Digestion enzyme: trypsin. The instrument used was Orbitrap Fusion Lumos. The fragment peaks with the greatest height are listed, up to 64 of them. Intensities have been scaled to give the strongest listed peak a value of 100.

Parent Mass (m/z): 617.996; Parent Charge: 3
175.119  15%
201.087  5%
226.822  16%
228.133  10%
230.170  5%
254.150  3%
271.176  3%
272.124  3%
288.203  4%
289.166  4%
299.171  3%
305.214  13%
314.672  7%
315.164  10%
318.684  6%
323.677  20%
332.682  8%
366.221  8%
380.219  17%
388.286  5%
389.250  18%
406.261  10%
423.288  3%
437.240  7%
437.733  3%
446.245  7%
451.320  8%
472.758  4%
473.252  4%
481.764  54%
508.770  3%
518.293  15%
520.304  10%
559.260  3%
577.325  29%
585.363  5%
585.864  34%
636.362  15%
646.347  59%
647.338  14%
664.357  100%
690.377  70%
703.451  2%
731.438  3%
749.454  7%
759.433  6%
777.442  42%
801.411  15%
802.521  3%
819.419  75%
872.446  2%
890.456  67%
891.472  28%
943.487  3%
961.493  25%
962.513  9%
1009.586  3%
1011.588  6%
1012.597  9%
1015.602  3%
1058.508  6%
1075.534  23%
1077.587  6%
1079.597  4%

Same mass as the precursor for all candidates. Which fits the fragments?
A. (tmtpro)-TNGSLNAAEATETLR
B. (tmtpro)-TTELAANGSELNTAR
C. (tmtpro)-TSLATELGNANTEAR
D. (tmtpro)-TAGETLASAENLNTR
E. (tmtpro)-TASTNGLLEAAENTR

A fits best. Matched b and y ions by option: 15 for A, 3 for B, 2 for C, 2 for D and 3 for E.

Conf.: secure, 99%
Peak assignments:
mz,ion
664.36,b4
819.42,y7
690.38,y6
890.46,y8
646.35,b4-H2O
777.44,b5
577.33,b3
961.49,y9
1075.53,y10
389.25,y3
801.41,y7-H2O
518.29,y4
175.12,y1
636.36,a4
305.21,tag ion
315.16,internal-SLN
228.13,internal-LN
406.26,b1
520.30,b2
962.51,b7
759.43,b5-H2O
1058.51,y10-NH3
201.09,internal-AE
288.20,y2
272.12,internal-AAE
271.18,y2-NH3
943.49,y9-H2O
299.17,internal-LNA
872.45,y8-H2O